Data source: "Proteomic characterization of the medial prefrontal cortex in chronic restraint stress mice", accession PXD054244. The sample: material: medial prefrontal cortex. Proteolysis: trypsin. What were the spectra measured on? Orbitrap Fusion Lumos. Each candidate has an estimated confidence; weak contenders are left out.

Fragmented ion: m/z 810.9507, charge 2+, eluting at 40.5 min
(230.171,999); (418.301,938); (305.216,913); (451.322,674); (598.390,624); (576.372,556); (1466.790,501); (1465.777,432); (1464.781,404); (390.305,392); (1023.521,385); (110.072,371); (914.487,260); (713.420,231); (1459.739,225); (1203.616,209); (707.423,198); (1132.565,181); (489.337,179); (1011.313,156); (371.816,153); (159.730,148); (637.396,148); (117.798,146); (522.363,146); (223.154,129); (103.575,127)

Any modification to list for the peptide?
Yes. To report: a TMTpro tag on the N-terminus and a TMTpro tag on K9.

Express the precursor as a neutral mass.
The expression (m/z − 1.00728) × 2 evaluates to 1619.887 Da.

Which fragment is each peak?
451.322 y1 +K[TMTpro] | 598.390 y2 +F | 713.420 y3 +D | 914.487 y5 +SN | 1132.565 y7 +SM | 1203.616 y8 +A | 418.301 b1 +[TMTpro]-L | 489.337 b2 +A | 576.372 b3 +S | 707.423 b4 +M | 1023.521 b7 +SND | 390.305 a1 | 305.216 cleaved tag

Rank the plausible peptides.
[TMTpro]-LASMSNDFK[TMTpro]
Probability correct: 99%

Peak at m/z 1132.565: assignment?
The ion at m/z 1132.565 is y7, corresponding to the last 7 residues (SMSNDFK), charge 1+.

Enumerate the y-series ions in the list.
y1, y2, y3, y5, y7 and y8.

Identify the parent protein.
Syntaxin-5 (Stx5, Q8K1E0), residues 183 to 191 (shared; other genes: 1).